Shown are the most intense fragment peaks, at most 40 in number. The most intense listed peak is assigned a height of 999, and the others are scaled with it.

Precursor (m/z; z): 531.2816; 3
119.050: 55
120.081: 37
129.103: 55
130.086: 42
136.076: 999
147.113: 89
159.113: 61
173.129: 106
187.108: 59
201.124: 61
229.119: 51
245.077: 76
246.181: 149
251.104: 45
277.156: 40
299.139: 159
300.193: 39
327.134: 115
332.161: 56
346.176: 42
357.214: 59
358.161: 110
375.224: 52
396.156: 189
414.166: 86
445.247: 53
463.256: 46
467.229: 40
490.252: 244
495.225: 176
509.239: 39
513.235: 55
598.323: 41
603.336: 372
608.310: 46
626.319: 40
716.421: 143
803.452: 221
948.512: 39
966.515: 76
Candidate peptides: {"YYSVIYSLIDEVK": 0.99}
Modifications: none
Formula: C76H114N14O23
Intensity explained: 93%
Bond coverage: 11 of 12
Protein match: Translation initiation factor IF-2 (infB, Q7MYY7)
Location: 786-798
Neutral mass: 1590.823 Da
Labelled peaks: 129.103 = y1-H2O, 130.086 = y1-NH3, 136.076 = imm. Y, 147.113 = y1, 159.113 = internal SV-CO, 173.129 = internal SL-CO, 187.108 = internal SV, 201.124 = internal SL, 229.119 = internal ID, 245.077 = internal DE, 246.181 = y2, 251.104 = internal YS, 277.156 = internal IY, 299.139 = a2, 300.193 = internal SVI, 327.134 = b2, 357.214 = y3-H2O, 358.161 = internal IDE, 375.224 = y3, 396.156 = b3-H2O, 414.166 = b3, 463.256 = internal YSVI, 490.252 = y4, 495.225 = b4-H2O, 513.235 = b4, 598.323 = a5, 603.336 = y5, 608.310 = b5-H2O, 626.319 = b5, 716.421 = y6, 803.452 = y7, 948.512 = y8-H2O, 966.515 = y8

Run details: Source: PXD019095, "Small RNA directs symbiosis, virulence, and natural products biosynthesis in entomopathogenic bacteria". The material is from Photorhabdus laumondii. Proteolysis was carried out with trypsin. Source instrument: Q Exactive.